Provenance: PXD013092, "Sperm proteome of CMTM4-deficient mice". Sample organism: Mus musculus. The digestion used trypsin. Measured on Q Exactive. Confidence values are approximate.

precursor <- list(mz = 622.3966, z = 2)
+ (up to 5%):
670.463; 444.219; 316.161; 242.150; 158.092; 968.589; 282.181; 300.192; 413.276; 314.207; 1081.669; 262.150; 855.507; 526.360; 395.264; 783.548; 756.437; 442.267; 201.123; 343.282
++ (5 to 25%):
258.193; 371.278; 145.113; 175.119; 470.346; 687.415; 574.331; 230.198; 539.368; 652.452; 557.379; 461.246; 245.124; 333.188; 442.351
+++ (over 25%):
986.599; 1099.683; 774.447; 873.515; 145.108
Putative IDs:
1. [iTRAQ4plex]-ILVSLLQASR [99%]
PTMs: an iTRAQ 4-plex tag on the N-terminus
Calculated monoisotopic mass: 1242.7782 Da
Mass error: +0.4 ppm
Explained intensity: 82%
Cleavages seen: 9 of 9
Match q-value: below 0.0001
Organism: Mus musculus
Observed mass: 1242.779 Da
Peak annotations: 145.108 [whole tag]; 158.092 [y(1)-NH3]; 175.119 [y(1)]; 201.123 [SL internal]; 230.198 [a(1)]; 242.150 [LQ internal]; 245.124 [y(2)-NH3]; 258.193 [b(1)]; 262.150 [y(2)]; 282.181 [LVS-H2O internal]; 300.192 [LVS internal]; 314.207 [SLL internal]; 316.161 [y(3)-NH3]; 333.188 [y(3)]; 343.282 [a(2)]; 371.278 [b(2)]; 413.276 [LVSL internal]; 442.267 [SLLQ internal]; 442.351 [a(3)]; 444.219 [y(4)-NH3]; 461.246 [y(4)]; 470.346 [b(3)]; 539.368 [b(4)-H2O]; 557.379 [b(4)]; 574.331 [y(5)]; 652.452 [b(5)-H2O]; 670.463 [b(5)]; 687.415 [y(6)]; 756.437 [y(7)-H2O]; 774.447 [y(7)]; 783.548 [b(6)]; 855.507 [y(8)-H2O]; 873.515 [y(8)]; 968.589 [y(9)-H2O]; 986.599 [y(9)]